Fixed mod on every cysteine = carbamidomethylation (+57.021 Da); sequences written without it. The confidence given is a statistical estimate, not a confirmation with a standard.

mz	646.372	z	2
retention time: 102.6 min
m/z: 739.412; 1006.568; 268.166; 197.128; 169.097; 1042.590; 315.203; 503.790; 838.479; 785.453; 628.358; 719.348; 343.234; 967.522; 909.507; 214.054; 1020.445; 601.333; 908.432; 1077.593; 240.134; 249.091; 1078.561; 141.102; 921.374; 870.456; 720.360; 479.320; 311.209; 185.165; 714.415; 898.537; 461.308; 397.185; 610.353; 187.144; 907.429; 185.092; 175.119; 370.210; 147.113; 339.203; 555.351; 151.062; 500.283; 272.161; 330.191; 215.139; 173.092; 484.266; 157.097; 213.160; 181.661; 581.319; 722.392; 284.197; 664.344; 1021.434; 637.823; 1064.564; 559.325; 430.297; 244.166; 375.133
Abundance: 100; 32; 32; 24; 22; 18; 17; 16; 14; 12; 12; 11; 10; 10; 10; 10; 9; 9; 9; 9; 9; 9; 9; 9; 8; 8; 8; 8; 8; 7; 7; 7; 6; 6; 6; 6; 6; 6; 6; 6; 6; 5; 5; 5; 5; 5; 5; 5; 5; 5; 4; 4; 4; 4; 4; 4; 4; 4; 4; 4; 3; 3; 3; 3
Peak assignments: 147.113 y(1) +K | 343.234 y(3) +PV | 739.412 y(7) | 370.210 y(7)++ | 838.479 y(8) +V | 909.507 y(9) +A | 1006.568 y(10) +P | 503.790 y(10)++ | 1077.593 y(11) +A | 215.139 b(2) +LT | 722.392 y(7)-NH3 | 581.319 y(12)-NH3++ | 197.128 b(2)-H2O | 268.166 b(3)-H2O | 187.144 a(2) | 141.102 AP-CO internal | 169.097 AP internal | 173.092 TA internal | 240.134 APA internal | 339.203 APAV internal | 397.185 PNGQ internal
Matches:
* LTAPAVPNGQPVK (prob. 0.99)
Elemental formula: C58H98N16O17; Monoisotopic mass: 1290.7296 Da; Explained intensity: 53%; Cleavages seen: 7 of 12; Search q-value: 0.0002; From protein: Uncharacterized protein Rv2083 (Rv2083, P9WLK3); Organism: Mycobacterium tuberculosis; Precursor neutral mass: 1290.729 Da

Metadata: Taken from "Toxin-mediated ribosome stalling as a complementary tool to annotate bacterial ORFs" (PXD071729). The sample was prepared from Mycobacterium tuberculosis H37Rv. Proteins were digested with trypsin. Instrument = Orbitrap Eclipse.